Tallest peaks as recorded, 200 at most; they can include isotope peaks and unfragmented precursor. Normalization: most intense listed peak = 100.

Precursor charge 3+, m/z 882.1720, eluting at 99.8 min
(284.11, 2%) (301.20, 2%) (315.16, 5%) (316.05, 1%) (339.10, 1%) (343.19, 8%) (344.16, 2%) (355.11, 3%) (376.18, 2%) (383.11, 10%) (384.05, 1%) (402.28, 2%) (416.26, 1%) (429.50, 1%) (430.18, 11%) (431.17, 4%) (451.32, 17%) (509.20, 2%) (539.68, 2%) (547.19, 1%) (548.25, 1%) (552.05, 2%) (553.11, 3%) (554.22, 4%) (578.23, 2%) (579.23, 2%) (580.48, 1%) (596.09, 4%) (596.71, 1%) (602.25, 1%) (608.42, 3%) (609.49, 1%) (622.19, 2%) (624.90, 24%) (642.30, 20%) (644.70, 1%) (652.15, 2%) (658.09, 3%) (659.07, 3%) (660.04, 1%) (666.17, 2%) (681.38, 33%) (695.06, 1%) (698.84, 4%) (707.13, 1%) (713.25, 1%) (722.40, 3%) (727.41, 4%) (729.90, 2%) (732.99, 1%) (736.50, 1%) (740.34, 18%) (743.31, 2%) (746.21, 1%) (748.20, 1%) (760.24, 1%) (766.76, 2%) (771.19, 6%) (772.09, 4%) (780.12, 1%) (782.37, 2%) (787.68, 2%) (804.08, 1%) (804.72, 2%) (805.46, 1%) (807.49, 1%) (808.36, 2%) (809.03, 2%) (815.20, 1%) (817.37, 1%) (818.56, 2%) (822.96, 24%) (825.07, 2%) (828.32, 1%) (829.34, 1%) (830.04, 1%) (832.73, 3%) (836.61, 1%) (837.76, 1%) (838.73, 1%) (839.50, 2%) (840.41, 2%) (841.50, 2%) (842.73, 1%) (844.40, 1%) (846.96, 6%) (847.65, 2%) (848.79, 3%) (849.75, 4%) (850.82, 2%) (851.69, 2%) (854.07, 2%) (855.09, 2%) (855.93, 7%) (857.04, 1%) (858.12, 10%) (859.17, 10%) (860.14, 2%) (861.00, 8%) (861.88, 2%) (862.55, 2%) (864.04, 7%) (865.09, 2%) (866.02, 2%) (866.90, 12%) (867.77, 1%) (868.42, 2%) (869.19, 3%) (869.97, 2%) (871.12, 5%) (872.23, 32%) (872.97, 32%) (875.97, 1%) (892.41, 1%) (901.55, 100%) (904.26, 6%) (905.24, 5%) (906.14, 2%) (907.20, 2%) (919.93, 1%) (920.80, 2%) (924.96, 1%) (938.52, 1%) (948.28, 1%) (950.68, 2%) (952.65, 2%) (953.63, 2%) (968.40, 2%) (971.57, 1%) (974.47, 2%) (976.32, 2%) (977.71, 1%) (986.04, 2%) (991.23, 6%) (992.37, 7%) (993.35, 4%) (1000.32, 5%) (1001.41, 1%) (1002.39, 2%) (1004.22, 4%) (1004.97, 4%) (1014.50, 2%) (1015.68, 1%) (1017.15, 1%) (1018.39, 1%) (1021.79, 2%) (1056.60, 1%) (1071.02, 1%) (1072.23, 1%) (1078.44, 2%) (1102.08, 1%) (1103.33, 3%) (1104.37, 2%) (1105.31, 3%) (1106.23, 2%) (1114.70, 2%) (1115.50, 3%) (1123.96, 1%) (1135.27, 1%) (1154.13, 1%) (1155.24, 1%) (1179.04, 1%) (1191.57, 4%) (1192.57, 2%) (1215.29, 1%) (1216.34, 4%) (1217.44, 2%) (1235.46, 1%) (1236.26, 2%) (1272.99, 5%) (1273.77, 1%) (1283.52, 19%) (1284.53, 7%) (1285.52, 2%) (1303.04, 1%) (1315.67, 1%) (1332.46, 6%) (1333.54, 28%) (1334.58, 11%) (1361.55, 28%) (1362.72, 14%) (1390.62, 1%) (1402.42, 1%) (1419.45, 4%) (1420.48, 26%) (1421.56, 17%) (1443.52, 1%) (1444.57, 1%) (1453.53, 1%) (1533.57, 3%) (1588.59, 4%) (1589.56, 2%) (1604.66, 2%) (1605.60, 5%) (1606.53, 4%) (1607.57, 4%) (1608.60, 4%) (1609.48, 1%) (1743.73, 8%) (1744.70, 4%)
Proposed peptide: (+229.16)-APGVSVPLQLGLPDAVPPQYGALR
Match confidence: secure, 99%
Elemental formula: C119[13C]4H199N30[15N]O33 | Monoisotopic mass: 2643.4951 Da | Error: -0.4 ppm | Explained intensity: 40% | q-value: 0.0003 | Protein: HECT-type E3 ubiquitin transferase (Herc1, E9PZP8) | Residues: 4365-4388 | Species: Mus musculus | Neutral mass: 2643.494 Da
Ion assignments: y8 at 901.55 | y8^2+ at 451.32 | y9 +V at 1000.32 | y12 +PDA at 1283.52 | y12^2+ at 642.30 | y13^2+ +L at 698.84 | y14^2+ +G at 727.41 | b4 at 554.22 | b6 +SV at 740.34 | b9 +PLQ at 1078.44 | b10 +L at 1191.57 | b11^2+ +G at 624.90 | b12 +L at 1361.55 | b12^2+ at 681.38 | b15^2+ +PDA at 822.96 | b16^2+ +V at 872.97 | b6-H2O at 722.40 | y9 13C at 1001.41 | b10 13C at 1192.57 | y12 13C at 1284.53 | b12 13C at 1362.72

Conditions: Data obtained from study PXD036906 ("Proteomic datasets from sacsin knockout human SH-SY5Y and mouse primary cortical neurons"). Derived from Mus musculus. Enzyme: trypsin. Fragmentation technique: CID. Fragment tolerance: 0.5 m/z.